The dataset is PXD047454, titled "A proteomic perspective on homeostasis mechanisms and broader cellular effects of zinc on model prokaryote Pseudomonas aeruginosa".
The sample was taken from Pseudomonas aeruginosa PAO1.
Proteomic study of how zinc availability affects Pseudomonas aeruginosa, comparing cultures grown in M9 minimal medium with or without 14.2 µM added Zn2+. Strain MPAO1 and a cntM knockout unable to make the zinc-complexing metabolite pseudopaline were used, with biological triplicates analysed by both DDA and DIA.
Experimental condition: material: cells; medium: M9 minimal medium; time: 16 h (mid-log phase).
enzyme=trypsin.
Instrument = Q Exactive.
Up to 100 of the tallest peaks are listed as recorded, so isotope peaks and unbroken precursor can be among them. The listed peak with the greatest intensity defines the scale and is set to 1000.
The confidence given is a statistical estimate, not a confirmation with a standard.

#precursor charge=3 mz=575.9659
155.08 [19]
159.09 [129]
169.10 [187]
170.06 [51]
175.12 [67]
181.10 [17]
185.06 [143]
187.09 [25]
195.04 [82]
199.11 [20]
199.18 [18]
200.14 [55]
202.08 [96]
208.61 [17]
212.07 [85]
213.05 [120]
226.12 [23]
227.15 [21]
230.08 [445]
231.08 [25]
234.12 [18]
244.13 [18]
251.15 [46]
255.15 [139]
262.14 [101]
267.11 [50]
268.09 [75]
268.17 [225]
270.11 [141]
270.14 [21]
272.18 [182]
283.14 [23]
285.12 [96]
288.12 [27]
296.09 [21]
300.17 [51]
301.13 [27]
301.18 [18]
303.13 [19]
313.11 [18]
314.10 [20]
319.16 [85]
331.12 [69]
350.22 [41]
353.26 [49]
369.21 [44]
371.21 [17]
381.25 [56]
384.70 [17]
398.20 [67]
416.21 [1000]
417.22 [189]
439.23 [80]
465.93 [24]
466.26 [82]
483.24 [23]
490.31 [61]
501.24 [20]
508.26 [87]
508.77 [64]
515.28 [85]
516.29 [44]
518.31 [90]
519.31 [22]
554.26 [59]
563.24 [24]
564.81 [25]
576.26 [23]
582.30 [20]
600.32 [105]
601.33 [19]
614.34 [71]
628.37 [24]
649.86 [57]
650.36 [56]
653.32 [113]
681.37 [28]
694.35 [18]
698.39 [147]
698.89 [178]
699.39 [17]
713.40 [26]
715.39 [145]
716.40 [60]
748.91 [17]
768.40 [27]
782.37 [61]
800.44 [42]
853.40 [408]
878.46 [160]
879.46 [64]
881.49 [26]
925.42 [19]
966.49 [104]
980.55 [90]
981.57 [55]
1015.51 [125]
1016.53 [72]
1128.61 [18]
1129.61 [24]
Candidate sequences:
  DNTPAVIHYSIVPGDK (prob. 50%)
  DNTPAVIHYSLVPGDK (prob. 50%)
The I/L forms fit the peaks equally well.
Precursor neutral mass: 1724.876 Da
Explained peaks (first sequence):
ion	m/z
internal PG	155.08
internal PA	169.10
internal TP-H2O	181.10
internal TP	199.11
a2+	202.08
y4++	208.61
b2-H2O+	212.07
b2-NH3+	213.05
b2+	230.08
b2+ isotope	231.08
y2-H2O+	244.13
internal IH	251.15
y2+	262.14
internal PAV	268.17
internal PGD	270.11
internal TPA	270.14
internal HY	301.13
a3+	303.13
b3-H2O+	313.11
b3-NH3+	314.10
y3+	319.16
b3+	331.12
internal VIH	350.22
internal TPAV	369.21
internal PAVI	381.25
y4-H2O+	398.20
y4+	416.21
y4+ isotope	417.22
y13+++	465.93
internal IHYS	501.24
y9++	508.26
y9++ isotope	508.77
y5+	515.28
y5+ isotope	516.29
internal PAVIH	518.31
y10++	564.81
y11++	614.34
y6+	628.37
y12++	649.86
y12++ isotope	650.36
internal PAVIHY	681.37
y13++	698.39
y13++ isotope	698.89
y13++ 2nd isotope	699.39
y7+	715.39
y7+ isotope	716.40
y14++	748.91
y8+	878.46
y8+ isotope	879.46
y9+	1015.51
y10+	1128.61
y10+ isotope	1129.61